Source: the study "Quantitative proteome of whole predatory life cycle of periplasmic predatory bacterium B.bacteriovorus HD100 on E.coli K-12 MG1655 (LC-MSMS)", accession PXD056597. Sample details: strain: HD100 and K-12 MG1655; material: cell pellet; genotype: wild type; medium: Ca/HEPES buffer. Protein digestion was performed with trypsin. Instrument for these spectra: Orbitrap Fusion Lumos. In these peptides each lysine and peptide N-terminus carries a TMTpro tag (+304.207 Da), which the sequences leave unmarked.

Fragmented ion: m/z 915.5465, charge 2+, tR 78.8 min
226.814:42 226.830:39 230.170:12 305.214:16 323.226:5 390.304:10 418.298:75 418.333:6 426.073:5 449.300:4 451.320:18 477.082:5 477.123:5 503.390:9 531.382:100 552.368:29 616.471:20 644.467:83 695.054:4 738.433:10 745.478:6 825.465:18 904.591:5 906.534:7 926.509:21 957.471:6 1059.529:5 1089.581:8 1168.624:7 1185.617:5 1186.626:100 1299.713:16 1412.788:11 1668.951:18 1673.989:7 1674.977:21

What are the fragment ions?
451.320 = y1 +K, 552.368 = y2 +T, 738.433 = y4 +GE, 825.465 = y5 +S, 926.509 = y6 +T, 1089.581 = y7 +Y, 1186.626 = y8 +P, 1299.713 = y9 +L, 1412.788 = y10 +L, 418.298 = b1 +L, 531.382 = b2 +L, 644.467 = b3 +L, 904.591 = b5 +PY, 1168.624 = y8-H2O, 390.304 = a1, 503.390 = a2, 616.471 = a3, 906.534 = parent-H2O^2, 305.214 = tag ion

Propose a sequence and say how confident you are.
LLLPYTSGETK
How sure: confident
Alternatives: nothing close